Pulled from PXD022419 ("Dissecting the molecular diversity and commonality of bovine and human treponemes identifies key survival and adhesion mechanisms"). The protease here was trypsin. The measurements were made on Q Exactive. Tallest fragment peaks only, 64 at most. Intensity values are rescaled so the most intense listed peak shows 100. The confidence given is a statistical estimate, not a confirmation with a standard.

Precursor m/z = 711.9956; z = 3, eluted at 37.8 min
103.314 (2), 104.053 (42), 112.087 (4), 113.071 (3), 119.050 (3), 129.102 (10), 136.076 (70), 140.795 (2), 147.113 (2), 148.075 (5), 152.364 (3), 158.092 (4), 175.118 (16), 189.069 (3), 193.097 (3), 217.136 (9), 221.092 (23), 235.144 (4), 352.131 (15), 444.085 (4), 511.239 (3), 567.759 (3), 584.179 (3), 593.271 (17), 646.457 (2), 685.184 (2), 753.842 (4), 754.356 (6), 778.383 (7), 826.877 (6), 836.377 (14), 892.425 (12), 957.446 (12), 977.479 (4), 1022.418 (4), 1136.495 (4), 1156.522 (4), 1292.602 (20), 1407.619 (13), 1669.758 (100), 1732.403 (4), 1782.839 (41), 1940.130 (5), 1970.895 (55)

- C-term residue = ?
  Arginine (R).

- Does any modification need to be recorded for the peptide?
  No, nothing to report.

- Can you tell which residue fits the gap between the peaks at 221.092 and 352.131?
  The residue matching the gap of 131.039 is methionine (M), residue mass 131.040.

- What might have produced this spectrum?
  * YGMIYVDRDNEGKGTMER	0.99

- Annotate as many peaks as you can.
  104.053	M immonium
112.087	R-NH3 immonium
136.076	Y immonium
158.092	y1-NH3
175.118	y1
189.069	internal GM
193.097	a2
221.092	b2
352.131	b3
511.239	y9++
593.271	y5
753.842	y13++
778.383	y7
826.877	y14-NH3++
957.446	y16++
1136.495	y10
1292.602	y11
1407.619	y12
1669.758	y14
1782.839	y15
1970.895	y17

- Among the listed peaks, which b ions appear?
  b2 and b3.

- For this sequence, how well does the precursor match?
  Calc. m/z 711.9946, error +1.4 ppm.

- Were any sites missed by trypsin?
  The peptide has 2, after R8 and K13.

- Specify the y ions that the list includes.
  y1, y5, y7, y9, y10, y11, y12, y13, y14, y15, y16 and y17.